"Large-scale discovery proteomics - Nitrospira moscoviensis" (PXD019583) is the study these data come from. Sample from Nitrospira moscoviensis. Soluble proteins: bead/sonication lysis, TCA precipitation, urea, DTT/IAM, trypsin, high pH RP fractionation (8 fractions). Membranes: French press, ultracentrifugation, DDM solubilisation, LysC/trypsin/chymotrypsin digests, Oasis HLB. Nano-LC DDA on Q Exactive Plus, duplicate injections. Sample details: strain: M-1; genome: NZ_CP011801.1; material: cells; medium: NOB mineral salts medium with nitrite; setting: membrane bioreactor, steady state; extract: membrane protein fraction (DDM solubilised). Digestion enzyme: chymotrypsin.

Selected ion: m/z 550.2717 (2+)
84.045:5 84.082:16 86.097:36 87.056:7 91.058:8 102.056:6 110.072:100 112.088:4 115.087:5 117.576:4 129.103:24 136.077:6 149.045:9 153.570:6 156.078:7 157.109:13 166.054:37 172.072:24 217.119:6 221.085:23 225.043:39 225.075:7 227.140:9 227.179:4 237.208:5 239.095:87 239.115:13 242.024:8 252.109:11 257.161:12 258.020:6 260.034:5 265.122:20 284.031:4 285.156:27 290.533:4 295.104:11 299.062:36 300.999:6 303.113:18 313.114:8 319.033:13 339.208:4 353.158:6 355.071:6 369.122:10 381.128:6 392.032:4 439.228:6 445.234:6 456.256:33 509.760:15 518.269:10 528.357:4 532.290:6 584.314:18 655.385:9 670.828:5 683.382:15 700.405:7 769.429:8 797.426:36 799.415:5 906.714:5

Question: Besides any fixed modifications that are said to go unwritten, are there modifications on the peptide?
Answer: Yes, the peptide carries oxidation on M9.

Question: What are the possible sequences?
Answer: RIADQVNHM(+15.99)
Probability correct: 0.99

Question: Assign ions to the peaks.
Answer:
166.054  y(1)
303.113  y(2)
456.256  b(4)
584.314  b(5)
683.382  b(6)
797.426  b(7)
102.056  y(1)-CH4SO
239.115  y(2)-CH4SO
353.158  y(3)-CH4SO
439.228  b(4)-NH3
655.385  a(6)
769.429  a(7)
518.269  p-CH4SO++
84.045  Imm-Q-NH3
86.097  Imm-L/I
87.056  Imm-N
110.072  Imm-H
112.088  Imm-R-NH3

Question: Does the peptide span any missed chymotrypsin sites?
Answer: None present.